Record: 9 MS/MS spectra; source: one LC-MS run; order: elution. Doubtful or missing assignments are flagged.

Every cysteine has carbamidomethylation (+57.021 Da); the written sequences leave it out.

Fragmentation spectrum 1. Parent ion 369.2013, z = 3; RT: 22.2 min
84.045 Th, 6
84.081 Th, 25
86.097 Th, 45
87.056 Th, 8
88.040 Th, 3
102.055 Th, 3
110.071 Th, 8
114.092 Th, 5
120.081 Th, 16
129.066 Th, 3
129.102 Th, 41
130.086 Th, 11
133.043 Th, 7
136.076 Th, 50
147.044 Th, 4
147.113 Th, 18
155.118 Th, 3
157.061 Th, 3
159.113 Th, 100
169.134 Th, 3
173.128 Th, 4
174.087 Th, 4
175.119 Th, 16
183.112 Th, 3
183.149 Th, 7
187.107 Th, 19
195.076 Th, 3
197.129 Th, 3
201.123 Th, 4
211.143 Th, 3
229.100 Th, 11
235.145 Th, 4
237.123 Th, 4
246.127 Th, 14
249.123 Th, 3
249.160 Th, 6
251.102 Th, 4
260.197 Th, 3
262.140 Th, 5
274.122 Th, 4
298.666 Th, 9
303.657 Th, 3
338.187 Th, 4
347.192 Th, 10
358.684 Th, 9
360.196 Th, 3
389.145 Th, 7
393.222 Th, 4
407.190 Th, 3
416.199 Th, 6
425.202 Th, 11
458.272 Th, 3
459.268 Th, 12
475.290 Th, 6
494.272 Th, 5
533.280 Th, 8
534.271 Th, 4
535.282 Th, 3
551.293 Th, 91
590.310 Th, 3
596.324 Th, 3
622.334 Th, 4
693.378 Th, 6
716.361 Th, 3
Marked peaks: 175.119 = y1 +R; 459.268 = y4 +GNL; 596.324 = y5 +H; 298.666 = y5^2; 693.378 = y6 +P; 347.192 = y6^2; 87.056 = a1; 174.087 = a2; 86.097 = imm. L/I; 110.071 = imm. H
What it could be:
1. NSPLPHGNLR as its M+1 isotope, 40%
Observed mass: 1104.582 Da (M+1 peak)

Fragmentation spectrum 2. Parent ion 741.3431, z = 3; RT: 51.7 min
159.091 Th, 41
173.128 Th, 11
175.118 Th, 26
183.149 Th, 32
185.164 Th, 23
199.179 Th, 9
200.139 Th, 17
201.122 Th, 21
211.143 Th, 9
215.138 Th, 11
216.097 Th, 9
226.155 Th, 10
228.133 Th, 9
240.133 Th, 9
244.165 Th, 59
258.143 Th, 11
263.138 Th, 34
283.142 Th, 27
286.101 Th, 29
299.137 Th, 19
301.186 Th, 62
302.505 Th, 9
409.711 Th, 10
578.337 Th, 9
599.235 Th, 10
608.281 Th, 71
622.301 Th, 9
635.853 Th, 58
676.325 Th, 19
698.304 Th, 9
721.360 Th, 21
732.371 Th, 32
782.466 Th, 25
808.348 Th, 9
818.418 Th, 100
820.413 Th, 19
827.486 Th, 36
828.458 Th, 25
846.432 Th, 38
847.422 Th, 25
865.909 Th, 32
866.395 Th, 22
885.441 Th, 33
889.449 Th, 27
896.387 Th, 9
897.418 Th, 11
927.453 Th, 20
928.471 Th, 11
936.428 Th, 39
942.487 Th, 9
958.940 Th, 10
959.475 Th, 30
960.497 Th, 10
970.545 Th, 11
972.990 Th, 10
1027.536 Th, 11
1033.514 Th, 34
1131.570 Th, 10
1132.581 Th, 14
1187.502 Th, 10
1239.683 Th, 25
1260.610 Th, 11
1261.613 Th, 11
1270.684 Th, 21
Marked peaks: 175.118 = y1 +R; 608.281 = y6; 721.360 = y7 +I; 818.418 = y8 +P; 409.711 = y8^2; 1033.514 = y10 +SQ; 1132.581 = y11 +V; 865.909 = y17^2; 958.940 = y18^2 +W; 1187.502 = b11; 928.471 = y9-H2O; 286.101 = b3-H2O; 216.097 = internal-GTG; 240.133 = internal-AVS-H2O; 258.143 = internal-AVS; 159.091 = imm. W
What it could be:
1. DSTWSTSDHAVSQPISMGTGR as its M+2 isotope, 90%
Monoisotopic mass: 2218.9913 Da; Observed mass: 2221.007 Da (M+2 peak)

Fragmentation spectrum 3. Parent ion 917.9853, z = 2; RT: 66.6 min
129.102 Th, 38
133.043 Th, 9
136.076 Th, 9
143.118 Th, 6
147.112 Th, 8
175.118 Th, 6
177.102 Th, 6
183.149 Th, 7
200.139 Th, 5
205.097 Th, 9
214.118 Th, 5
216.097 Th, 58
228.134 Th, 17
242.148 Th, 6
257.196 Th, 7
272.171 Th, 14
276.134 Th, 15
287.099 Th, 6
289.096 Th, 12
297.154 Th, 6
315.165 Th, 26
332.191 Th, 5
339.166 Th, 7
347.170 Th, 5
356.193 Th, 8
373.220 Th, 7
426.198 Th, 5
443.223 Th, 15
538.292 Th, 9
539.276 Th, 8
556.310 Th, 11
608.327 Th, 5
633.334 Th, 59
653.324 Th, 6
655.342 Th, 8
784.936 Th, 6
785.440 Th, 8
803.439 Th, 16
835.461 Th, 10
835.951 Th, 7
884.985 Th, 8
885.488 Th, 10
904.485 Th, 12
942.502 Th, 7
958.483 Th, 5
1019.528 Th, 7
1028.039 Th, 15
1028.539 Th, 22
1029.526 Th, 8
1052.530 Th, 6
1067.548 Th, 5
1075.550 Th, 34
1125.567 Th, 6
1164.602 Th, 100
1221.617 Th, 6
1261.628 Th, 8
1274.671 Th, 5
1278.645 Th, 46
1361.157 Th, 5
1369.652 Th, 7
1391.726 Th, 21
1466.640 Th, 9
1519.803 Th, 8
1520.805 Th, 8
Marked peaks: 175.118 = y1 +R; 272.171 = y2 +P; 373.220 = y3 +T; 633.334 = y5 +PY; 803.439 = y7 +GL; 904.485 = y8 +T; 1067.548 = y9 +Y; 1164.602 = y10 +P; 1278.645 = y11 +N; 1391.726 = y12 +L; 216.097 = b2 +SQ; 315.165 = b3 +V; 443.223 = b4 +Q; 556.310 = b5 +L; 356.193 = y3-NH3; 1261.628 = y11-NH3; 297.154 = b3-H2O; 426.198 = b4-NH3; 538.292 = b5-H2O; 539.276 = b5-NH3; 653.324 = b6-NH3; 200.139 = internal-QV-CO; 228.134 = internal-QV; 242.148 = internal-QL; 136.076 = imm. Y
What it could be:
1. SQVQLNPYTGLPYTPR as its M+1 isotope, 99%
Monoisotopic mass: 1832.9421 Da; From protein: RNA helicase (100124197, A0A7M7GC64); Protein positions: 358-373; Taxon: Nasonia vitripennis; Observed mass: 1833.956 Da (M+1 peak)

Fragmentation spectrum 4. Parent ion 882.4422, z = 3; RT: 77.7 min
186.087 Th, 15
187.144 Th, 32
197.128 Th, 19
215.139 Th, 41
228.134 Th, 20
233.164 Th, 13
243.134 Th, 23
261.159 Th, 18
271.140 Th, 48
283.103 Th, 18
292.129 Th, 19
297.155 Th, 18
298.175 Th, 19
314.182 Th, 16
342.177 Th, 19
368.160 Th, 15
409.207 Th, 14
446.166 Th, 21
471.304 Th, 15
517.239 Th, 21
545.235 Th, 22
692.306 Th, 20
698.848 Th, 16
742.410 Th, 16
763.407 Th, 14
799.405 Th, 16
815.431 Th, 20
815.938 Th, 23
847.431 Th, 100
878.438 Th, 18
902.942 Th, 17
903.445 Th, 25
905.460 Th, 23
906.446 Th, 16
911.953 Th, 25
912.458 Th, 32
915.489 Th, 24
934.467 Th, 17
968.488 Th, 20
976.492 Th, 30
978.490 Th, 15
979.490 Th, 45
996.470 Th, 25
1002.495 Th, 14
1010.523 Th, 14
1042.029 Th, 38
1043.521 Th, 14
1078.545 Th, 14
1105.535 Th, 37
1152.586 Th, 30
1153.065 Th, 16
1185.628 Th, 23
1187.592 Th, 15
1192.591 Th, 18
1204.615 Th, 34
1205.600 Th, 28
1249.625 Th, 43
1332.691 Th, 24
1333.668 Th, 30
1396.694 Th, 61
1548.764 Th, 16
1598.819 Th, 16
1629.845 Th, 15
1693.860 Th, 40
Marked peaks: 763.407 = y6; 878.438 = y7 +D; 979.490 = y8 +T; 1078.545 = y9 +V; 1192.591 = y10 +N; 1249.625 = y11 +G; 1396.694 = y12 +F; 698.848 = y12^2; 1693.860 = y15 +PTV; 847.431 = y15^2; 911.953 = y16^2 +E; 968.488 = y17^2 +I; 1042.029 = y18^2 +F; 1187.592 = y21^2 +AGY; 271.140 = b3 +VGN; 342.177 = b4 +A; 915.489 = y8-CH4SO; 1185.628 = y11-CH4SO; 1332.691 = y12-CH4SO; 815.431 = y15-CH4SO^2; 902.942 = y16-H2O^2; 903.445 = y16-NH3^2; 545.235 = b6-NH3; 692.306 = b7-NH3; 1548.764 = b15-H2O; 314.182 = a4; 186.087 = internal-NA; 215.139 = internal-IE-CO; 233.164 = internal-FI-CO; 243.134 = internal-IE; 261.159 = internal-FI; 292.129 = internal-AGY; 298.175 = internal-PTV; 368.160 = internal-GYF; 815.938 = y15-CH4SO^2 M+1; 912.458 = y16^2 M+1
What it could be:
1. VGNAGYFIEPTVFGNVTDEM[+15.9949]KIAR as its M+1 isotope, 99%
Monoisotopic mass: 2643.3003 Da; From protein: Aldehyde dehydrogenase domain-containing protein (A0A7M7QWC3); Protein positions: 364-387; Taxon: Nasonia vitripennis; Observed mass: 2644.305 Da (M+1 peak)

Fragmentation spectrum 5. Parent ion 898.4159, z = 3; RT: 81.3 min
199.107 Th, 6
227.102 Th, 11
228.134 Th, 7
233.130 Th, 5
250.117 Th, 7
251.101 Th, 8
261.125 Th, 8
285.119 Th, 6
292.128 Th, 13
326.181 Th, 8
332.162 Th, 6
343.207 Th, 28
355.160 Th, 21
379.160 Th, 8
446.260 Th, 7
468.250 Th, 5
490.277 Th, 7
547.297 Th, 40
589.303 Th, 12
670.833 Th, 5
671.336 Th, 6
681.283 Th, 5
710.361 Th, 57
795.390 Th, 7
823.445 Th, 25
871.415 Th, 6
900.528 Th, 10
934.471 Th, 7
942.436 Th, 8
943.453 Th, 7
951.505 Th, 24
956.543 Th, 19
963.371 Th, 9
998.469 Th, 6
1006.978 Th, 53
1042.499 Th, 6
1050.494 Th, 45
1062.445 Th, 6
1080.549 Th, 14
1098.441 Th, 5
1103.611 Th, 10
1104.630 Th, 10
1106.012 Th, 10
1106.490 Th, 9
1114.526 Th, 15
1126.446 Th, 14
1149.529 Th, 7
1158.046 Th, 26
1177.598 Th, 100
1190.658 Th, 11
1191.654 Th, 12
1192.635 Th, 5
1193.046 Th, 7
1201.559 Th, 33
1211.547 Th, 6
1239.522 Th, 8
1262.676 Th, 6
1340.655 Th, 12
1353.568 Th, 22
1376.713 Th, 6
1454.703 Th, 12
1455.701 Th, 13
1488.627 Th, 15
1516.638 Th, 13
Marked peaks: none
What it could be: unassigned
Observed mass: 2692.226 Da

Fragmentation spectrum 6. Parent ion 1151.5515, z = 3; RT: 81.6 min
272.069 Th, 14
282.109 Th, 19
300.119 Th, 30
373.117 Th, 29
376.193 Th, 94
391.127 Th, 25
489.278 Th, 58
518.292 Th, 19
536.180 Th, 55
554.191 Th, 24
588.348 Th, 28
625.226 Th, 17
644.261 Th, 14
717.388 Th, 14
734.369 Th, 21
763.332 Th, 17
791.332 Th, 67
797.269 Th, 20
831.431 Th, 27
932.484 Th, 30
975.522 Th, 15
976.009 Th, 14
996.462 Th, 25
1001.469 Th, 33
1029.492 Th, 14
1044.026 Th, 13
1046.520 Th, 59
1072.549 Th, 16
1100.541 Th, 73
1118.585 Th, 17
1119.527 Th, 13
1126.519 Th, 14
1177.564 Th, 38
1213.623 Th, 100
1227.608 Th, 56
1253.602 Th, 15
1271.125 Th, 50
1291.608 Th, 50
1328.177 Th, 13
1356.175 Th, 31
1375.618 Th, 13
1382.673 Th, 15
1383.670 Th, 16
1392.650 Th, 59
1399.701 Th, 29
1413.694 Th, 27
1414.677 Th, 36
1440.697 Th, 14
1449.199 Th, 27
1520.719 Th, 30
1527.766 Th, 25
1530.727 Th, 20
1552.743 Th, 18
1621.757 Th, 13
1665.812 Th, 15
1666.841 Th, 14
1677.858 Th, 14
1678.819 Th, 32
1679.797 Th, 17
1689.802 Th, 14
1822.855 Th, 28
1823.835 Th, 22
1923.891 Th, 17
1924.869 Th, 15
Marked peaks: 376.193 = y3 +SNR; 489.278 = y4 +I; 588.348 = y5 +V; 717.388 = y6 +E; 831.431 = y7 +N; 932.484 = y8 +T; 1046.520 = y9 +N; 1177.564 = y10 +M; 1291.608 = y11 +N; 1392.650 = y12 +T; 1520.719 = y13 +Q; 1621.757 = y14 +T; 1822.855 = y17 +GSG; 1923.891 = y18 +T; 1119.527 = y20^2 +WQ; 644.261 = b5; 791.332 = b6 +F; 1001.469 = b8 +PL; 1100.541 = b9 +V; 1213.623 = b10 +I; 1399.701 = b11 +W; 1527.766 = b12 +Q; 1029.492 = y9-NH3; 1375.618 = y12-NH3; 1072.549 = a9
What it could be:
1. LYDDHFPLVIWQTGSGTQTNMNTNEVISNR as its M+2 isotope, 98%
Monoisotopic mass: 3449.6310 Da; Observed mass: 3451.633 Da (M+2 peak)

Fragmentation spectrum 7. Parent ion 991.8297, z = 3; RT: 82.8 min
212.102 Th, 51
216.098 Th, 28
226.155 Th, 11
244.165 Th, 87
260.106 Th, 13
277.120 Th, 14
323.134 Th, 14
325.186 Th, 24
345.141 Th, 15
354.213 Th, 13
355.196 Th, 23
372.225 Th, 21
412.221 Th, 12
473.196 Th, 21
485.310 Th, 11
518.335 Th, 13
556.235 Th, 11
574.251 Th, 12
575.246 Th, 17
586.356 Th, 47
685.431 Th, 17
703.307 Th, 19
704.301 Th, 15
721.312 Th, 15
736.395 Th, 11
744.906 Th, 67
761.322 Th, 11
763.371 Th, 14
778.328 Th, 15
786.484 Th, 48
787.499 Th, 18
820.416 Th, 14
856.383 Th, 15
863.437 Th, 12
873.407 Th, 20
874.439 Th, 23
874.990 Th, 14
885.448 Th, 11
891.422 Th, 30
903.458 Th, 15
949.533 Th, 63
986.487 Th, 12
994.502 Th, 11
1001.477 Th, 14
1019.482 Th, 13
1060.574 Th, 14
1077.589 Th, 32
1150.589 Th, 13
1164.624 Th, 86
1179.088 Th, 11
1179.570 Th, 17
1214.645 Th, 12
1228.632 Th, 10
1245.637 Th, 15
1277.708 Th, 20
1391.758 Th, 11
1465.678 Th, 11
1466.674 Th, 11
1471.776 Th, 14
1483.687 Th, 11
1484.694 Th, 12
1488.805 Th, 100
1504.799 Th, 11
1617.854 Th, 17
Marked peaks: 244.165 = y2 +PK; 372.225 = y3 +Q; 485.310 = y4 +L; 586.356 = y5 +T; 685.431 = y6 +V; 786.484 = y7 +T; 949.533 = y8 +Y; 1077.589 = y9 +Q; 1164.624 = y10 +S; 1277.708 = y11 +L; 1391.758 = y12 +N; 1488.805 = y13 +P; 744.906 = y13^2; 1617.854 = y14 +E; 216.098 = b2 +TN; 345.141 = b3 +E; 473.196 = b4 +Q; 574.251 = b5 +T; 721.312 = b6 +F; 778.328 = b7 +G; 891.422 = b8 +I; 1019.482 = b9 +Q; 1483.687 = b13; 226.155 = y2-H2O; 354.213 = y3-H2O; 355.196 = y3-NH3; 1060.574 = y9-NH3; 1471.776 = y13-NH3; 736.395 = y13-NH3^2; 874.439 = y15-NH3^2; 556.235 = b5-H2O; 703.307 = b6-H2O; 704.301 = b6-NH3; 761.322 = b7-NH3; 873.407 = b8-H2O; 1001.477 = b9-H2O; 1465.678 = b13-H2O; 212.102 = internal-PN; 277.120 = internal-FE; 325.186 = internal-PNL; 412.221 = internal-PNLS; 1466.674 = b13-H2O M+1; 1484.694 = b13 M+1
What it could be:
1. TNEQTFGIQSTFEPNLSQYTVTLQPK as its M+2 isotope, 99%
Monoisotopic mass: 2970.4611 Da; Observed mass: 2972.467 Da (M+2 peak)

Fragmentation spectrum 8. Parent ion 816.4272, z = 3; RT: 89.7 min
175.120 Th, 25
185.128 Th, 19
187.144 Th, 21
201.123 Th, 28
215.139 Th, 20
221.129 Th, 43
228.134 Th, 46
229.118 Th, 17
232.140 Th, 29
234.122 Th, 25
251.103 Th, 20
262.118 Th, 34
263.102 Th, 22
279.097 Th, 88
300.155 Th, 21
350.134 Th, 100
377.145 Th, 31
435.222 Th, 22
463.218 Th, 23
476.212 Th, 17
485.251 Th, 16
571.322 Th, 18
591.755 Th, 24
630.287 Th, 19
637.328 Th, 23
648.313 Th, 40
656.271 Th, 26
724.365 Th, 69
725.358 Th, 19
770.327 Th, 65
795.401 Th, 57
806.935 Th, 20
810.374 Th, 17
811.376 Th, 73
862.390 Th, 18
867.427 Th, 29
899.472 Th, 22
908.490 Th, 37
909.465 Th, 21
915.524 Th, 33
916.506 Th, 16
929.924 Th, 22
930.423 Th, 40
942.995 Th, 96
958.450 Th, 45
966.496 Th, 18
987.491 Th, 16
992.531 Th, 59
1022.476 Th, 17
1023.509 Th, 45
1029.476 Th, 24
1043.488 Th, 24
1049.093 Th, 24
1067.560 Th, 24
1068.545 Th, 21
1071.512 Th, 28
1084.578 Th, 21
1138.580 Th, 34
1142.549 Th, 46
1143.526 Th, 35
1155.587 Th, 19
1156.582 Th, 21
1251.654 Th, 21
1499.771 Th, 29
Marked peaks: 867.427 = y7; 966.496 = y8 +V; 1067.560 = y9 +T; 1138.580 = y10 +A; 1251.654 = y11 +L; 1499.771 = y13 +TF; 806.935 = y14^2 +L; 899.472 = y16^2 +NA; 942.995 = y17^2 +S; 992.531 = y18^2 +V; 1084.578 = y20^2 +AL; 279.097 = b2 +YD; 350.134 = b3 +A; 463.218 = b4 +L; 251.103 = a2; 435.222 = a4; 300.155 = internal-DAL
What it could be:
1. YDALVSNALTFLATVADRSQYK as its M+1 isotope, 99%
Monoisotopic mass: 2445.2540 Da; From protein: Exportin-2 (100123062, A0A7M7G7W3); Protein positions: 311-332; Taxon: Nasonia vitripennis; Observed mass: 2446.260 Da (M+1 peak)

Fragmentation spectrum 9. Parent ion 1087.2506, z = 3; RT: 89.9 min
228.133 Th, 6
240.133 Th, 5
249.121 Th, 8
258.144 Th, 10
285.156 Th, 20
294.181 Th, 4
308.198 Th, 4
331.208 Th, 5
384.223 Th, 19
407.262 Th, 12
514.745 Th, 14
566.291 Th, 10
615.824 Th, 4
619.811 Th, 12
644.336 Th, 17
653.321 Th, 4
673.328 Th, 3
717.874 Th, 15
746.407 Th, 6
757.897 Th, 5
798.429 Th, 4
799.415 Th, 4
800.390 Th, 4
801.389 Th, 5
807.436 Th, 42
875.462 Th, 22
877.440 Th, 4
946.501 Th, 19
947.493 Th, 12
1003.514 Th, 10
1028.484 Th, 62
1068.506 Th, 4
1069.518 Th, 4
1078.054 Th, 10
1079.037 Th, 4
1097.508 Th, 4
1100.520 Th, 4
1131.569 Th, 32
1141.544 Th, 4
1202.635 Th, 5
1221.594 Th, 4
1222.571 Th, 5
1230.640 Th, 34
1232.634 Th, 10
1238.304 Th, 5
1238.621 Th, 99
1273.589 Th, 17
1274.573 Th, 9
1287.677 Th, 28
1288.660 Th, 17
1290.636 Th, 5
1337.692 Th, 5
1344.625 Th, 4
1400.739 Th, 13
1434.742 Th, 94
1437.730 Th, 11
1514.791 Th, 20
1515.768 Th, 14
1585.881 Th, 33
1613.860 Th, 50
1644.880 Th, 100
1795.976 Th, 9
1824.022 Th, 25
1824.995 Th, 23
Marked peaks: 566.291 = y5; 653.321 = y6 +S; 800.390 = y7 +F; 1028.484 = y9 +PM; 514.745 = y9^2; 1238.621 = y11 +PL; 619.811 = y11^2; 1337.692 = y12 +V; 1434.742 = y13 +P; 717.874 = y13^2; 1644.880 = y15 +PI; 249.121 = b2 +TF; 746.407 = b6; 875.462 = b7 +E; 946.501 = b8 +A; 1003.514 = b9 +G; 1131.569 = b10 +Q; 1230.640 = b11 +V; 615.824 = b11^2; 1287.677 = b12 +G; 644.336 = b12^2; 1400.739 = b13 +I; 1514.791 = b14 +N; 757.897 = b14^2; 1613.860 = b15 +V; 807.436 = b15^2; 1824.022 = b17 +PI; 1221.594 = y11-NH3; 798.429 = b15-H2O^2; 228.133 = internal-QV; 285.156 = internal-GQV; 294.181 = internal-PVP; 308.198 = internal-PIP; 384.223 = internal-VGIN; 407.262 = internal-VPIP; 801.389 = y7 M+1
What it could be:
1. TFIDRIEAGQVGINVPIPVPLPMFSFTGNK as its M+2 isotope, 99%
Monoisotopic mass: 3256.7318 Da; Observed mass: 3258.730 Da (M+2 peak)

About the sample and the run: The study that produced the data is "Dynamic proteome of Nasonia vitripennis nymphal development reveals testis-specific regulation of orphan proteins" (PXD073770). Organism(s): Nasonia vitripennis. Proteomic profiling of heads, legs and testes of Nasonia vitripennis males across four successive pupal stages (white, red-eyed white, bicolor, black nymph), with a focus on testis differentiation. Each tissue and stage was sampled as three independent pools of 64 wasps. Digestion was done with trypsin. For these measurements the instrument was Q Exactive HF.